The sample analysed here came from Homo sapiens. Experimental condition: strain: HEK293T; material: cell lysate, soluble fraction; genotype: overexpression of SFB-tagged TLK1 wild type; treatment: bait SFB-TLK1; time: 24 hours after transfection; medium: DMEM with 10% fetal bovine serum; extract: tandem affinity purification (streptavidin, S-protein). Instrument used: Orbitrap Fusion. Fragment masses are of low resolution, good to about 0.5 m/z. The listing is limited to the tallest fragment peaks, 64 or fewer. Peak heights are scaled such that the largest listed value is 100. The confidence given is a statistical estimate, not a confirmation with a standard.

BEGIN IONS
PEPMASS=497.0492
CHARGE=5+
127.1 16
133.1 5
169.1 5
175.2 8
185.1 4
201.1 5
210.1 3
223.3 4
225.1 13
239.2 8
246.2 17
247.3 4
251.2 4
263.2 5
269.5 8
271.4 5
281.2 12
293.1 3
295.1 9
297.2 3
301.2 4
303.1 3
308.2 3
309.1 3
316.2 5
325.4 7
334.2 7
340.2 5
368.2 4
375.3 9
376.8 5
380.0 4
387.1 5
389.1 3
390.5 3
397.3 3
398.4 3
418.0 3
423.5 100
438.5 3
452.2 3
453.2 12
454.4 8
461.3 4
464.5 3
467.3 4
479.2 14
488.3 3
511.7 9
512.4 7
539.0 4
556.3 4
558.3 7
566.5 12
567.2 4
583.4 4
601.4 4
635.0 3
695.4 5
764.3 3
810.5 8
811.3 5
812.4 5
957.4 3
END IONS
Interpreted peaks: none made
Putative peptide: no confident match
Observed mass: 2480.210 Da